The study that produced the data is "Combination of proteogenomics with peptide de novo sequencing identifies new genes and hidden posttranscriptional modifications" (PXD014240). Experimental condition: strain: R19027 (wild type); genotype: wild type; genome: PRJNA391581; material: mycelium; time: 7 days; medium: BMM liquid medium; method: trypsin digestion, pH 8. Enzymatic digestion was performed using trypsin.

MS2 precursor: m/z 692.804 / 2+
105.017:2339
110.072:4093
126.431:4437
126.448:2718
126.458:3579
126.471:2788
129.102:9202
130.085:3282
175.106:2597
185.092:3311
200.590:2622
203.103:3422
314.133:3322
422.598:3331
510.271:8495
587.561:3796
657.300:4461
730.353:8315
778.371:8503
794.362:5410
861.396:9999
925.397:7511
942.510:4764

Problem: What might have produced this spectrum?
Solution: TTEQMHM[Oxidation]TYAR - very likely, 95%

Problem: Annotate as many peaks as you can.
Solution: {"immonium H": 110.07, "a2": 175.11, "b2-H2O": 185.09, "b2": 203.10, "b3-H2O": 314.13, "y4": 510.27, "y5": 657.30, "y6": 794.36, "y7": 925.40}